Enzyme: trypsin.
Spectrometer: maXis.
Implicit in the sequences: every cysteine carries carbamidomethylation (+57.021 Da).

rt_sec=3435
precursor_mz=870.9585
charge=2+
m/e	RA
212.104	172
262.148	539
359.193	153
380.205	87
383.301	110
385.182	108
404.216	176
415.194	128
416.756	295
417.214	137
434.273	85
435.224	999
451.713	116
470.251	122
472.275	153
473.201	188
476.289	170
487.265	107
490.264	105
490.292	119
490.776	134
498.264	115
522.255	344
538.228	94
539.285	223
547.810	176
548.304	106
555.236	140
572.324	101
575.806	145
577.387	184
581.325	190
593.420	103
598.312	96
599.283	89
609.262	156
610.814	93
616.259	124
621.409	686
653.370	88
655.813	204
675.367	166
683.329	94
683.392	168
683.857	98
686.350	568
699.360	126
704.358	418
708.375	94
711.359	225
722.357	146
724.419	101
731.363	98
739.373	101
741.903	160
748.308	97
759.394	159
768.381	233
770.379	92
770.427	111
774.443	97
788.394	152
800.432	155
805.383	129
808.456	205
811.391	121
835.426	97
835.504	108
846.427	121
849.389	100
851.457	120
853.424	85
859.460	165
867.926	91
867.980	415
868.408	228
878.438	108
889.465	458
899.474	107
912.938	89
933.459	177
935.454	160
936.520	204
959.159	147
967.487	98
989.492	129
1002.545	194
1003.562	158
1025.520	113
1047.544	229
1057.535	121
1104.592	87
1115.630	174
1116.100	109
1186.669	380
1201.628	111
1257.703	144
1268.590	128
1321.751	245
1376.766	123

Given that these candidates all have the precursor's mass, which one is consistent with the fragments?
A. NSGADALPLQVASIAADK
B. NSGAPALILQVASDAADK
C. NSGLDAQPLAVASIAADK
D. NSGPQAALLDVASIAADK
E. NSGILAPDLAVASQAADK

Best fit: D

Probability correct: 99%
Peak assignments:
  404.216 y_4
  538.228 b_6-NH3
  609.262 b_7-NH3
  675.367 y_7
  739.373 b_8
  741.903 y_15²⁺
  770.427 y_16²⁺
  774.443 y_8
  835.426 b_9-NH3
  889.465 y_9
  967.487 b_10
  1002.545 y_10
  1115.630 y_11
  1186.669 y_12
  1257.703 y_13